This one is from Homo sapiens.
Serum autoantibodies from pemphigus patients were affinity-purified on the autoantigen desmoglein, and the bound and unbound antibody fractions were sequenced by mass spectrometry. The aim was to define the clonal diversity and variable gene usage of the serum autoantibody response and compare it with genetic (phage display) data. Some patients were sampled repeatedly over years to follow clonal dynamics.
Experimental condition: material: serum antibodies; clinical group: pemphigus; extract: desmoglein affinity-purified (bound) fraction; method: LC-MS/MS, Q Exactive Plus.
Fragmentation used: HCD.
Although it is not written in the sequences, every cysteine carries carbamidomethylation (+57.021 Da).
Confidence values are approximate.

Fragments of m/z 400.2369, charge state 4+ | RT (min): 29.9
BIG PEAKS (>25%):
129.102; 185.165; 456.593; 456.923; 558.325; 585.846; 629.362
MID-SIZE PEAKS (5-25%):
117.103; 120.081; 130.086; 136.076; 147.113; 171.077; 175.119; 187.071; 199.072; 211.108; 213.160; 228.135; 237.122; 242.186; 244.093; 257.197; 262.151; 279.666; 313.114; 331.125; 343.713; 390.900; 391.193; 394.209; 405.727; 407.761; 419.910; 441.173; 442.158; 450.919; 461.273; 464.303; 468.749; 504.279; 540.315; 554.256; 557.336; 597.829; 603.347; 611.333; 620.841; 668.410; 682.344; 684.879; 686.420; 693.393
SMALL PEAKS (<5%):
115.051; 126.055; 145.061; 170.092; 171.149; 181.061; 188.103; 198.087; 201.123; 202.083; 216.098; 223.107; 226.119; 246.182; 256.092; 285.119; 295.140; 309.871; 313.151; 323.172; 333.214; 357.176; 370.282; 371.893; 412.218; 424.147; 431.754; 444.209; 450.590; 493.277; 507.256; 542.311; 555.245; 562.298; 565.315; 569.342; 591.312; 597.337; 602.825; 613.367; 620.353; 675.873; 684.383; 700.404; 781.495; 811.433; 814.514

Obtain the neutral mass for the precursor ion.
Neutral mass: 1596.918 Da; formula: (m/z − 1.00728) × 4.

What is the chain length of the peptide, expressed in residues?
Number of residues: 16.

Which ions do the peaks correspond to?
y1 +K at 147.113; y2 +V at 246.182; y3 +S at 333.214; y5 +GA at 461.273; y6 +P at 558.325; y6^2+ at 279.666; y7 +K at 686.420; y7^2+ at 343.713; y8 +K at 814.514; y8^2+ at 407.761; y11^2+ +AEV at 557.336; y11^3+ at 371.893; y12^2+ +G at 585.846; y12^3+ at 390.900; y13^2+ +S at 629.362; y13^3+ at 419.910; y14^2+ +Q at 693.393; b2 +LV at 213.160; y1-H2O at 129.102; y1-NH3 at 130.086; y6-H2O at 540.315; y7-H2O at 668.410; y13-H2O^2+ at 620.353; y14-H2O^2+ at 684.383; y14-NH3^2+ at 684.879; a2 at 185.165; int. SG at 145.061; int. QS-CO at 188.103; int. QS-H2O at 198.087; int. QS at 216.098; int. PGA at 226.119; int. VQ at 228.135; int. KK at 257.197; int. PGAS at 313.151; int. GAEV at 357.176; int. PGASV at 412.218

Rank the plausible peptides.
LVQSGAEVKKPGASVK
Probability: 0.99
Other contenders: none found

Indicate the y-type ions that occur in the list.
y1, y2, y3, y5, y6, y7, y8, y11, y12, y13 and y14.

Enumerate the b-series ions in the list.
b2.